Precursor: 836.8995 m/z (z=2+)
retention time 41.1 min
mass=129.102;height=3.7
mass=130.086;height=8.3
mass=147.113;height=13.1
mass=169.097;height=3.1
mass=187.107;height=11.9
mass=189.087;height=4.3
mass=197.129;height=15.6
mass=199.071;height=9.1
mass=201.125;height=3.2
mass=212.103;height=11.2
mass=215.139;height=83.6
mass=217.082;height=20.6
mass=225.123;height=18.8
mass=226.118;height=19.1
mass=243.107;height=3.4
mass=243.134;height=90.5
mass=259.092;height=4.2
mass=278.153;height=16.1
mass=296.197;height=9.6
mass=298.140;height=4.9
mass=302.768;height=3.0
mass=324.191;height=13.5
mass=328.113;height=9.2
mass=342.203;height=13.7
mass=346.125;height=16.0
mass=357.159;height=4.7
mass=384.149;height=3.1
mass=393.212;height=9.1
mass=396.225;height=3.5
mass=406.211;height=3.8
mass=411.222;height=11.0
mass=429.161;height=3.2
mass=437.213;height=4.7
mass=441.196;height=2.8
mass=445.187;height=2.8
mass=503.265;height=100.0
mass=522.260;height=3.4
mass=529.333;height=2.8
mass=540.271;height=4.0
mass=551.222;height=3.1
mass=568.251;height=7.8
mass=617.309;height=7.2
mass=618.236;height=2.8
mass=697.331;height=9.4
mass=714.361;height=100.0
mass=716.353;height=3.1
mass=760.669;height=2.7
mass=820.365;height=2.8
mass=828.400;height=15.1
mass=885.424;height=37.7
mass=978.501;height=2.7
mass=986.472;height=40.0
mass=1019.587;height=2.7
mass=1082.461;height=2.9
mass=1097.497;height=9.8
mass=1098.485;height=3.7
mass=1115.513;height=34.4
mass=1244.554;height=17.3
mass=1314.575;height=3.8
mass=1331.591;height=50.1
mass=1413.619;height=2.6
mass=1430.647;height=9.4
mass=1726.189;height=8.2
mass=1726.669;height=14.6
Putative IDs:
  ELVSEETGNPNPQMK: 99%
Mods: none | Precursor mass error: +4.2 ppm | Protein: Mitochondrial ribosomal protein S34 (mRpS34, Q9VV39) | Position in protein: 131-145 | Species: Drosophila melanogaster | Residues the ladder does not order: E1-L2
Labelled peaks:
mass=129.102;height=3.7 (y1-18)
mass=130.086;height=8.3 (y1-17)
mass=147.113;height=13.1 (y1)
mass=169.097;height=3.1 (internal VS-18)
mass=187.107;height=11.9 (internal VS)
mass=189.087;height=4.3 (internal SE-28)
mass=197.129;height=15.6 (unassigned)
mass=199.071;height=9.1 (internal SE-18)
mass=201.125;height=3.2 (unassigned)
mass=212.103;height=11.2 (internal NP)
mass=215.139;height=83.6 (a2)
mass=217.082;height=20.6 (internal SE)
mass=225.123;height=18.8 (b2-18)
mass=226.118;height=19.1 (internal PQ)
mass=243.107;height=3.4 (unassigned)
mass=243.134;height=90.5 (b2)
mass=259.092;height=4.2 (internal EE)
mass=278.153;height=16.1 (y2)
mass=296.197;height=9.6 (unassigned)
mass=298.140;height=4.9 (unassigned)
mass=302.768;height=3.0 (unassigned)
mass=324.191;height=13.5 (b3-18)
mass=328.113;height=9.2 (internal SEE-18)
mass=342.203;height=13.7 (b3)
mass=346.125;height=16.0 (internal SEE)
mass=357.159;height=4.7 (internal PQM)
mass=384.149;height=3.1 (unassigned)
mass=393.212;height=9.1 (unassigned)
mass=396.225;height=3.5 (unassigned)
mass=406.211;height=3.8 (y3)
mass=411.222;height=11.0 (b4-18)
mass=429.161;height=3.2 (unassigned)
mass=437.213;height=4.7 (internal PNPQ)
mass=441.196;height=2.8 (unassigned)
mass=445.187;height=2.8 (unassigned)
mass=503.265;height=100.0 (y4)
mass=522.260;height=3.4 (unassigned)
mass=529.333;height=2.8 (unassigned)
mass=540.271;height=4.0 (b5-18)
mass=551.222;height=3.1 (unassigned)
mass=568.251;height=7.8 (internal PNPQM)
mass=617.309;height=7.2 (y5)
mass=618.236;height=2.8 (unassigned)
mass=697.331;height=9.4 (y6-17)
mass=714.361;height=100.0 (y6)
mass=716.353;height=3.1 (unassigned)
mass=760.669;height=2.7 (unassigned)
mass=820.365;height=2.8 (unassigned)
mass=828.400;height=15.1 (y7)
mass=885.424;height=37.7 (y8)
mass=978.501;height=2.7 (unassigned)
mass=986.472;height=40.0 (y9)
mass=1019.587;height=2.7 (unassigned)
mass=1082.461;height=2.9 (unassigned)
mass=1097.497;height=9.8 (y10-18)
mass=1098.485;height=3.7 (y10-17)
mass=1115.513;height=34.4 (y10)
mass=1244.554;height=17.3 (y11)
mass=1314.575;height=3.8 (y12-17)
mass=1331.591;height=50.1 (y12)
mass=1413.619;height=2.6 (y13-17)
mass=1430.647;height=9.4 (y13)
mass=1726.189;height=8.2 (unassigned)
mass=1726.669;height=14.6 (unassigned)

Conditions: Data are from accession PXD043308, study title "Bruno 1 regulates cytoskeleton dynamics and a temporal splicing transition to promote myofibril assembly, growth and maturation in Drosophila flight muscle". The analysed material came from Drosophila melanogaster. The sample: material: flight muscle. The protease here was trypsin. Acquisition: HCD on Q Exactive HF.